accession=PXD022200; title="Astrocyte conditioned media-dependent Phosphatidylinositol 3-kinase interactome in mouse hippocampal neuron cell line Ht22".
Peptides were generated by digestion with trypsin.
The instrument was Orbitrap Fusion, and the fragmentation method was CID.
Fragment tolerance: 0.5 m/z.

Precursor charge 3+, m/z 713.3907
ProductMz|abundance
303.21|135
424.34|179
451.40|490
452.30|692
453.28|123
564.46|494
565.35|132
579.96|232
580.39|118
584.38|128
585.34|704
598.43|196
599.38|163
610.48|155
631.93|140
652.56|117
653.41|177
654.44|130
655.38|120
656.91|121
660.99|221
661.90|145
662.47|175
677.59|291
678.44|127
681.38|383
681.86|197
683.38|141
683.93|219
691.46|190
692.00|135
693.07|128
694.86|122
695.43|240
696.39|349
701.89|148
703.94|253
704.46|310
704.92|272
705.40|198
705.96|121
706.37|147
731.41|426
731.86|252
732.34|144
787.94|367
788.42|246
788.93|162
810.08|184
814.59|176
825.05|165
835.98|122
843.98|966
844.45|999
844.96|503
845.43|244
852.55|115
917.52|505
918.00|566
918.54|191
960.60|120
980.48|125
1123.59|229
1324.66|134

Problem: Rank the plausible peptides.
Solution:
1. (itraq8)-FPAASSDNTEHLIK(itraq8) (near certain)

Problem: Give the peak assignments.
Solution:
  843.98 y13++
  452.30 b1
  564.46 y2
  451.40 y1
  731.41 b11++
  787.94 b12++
  677.59 y3
  579.96 y7++
  598.43 b9++
  691.46 b4
  424.34 a1
  814.59 y4
  1324.66 b10
  565.35 y2 iso1
  678.44 y3 iso1
  980.48 b7
  453.28 b1 iso1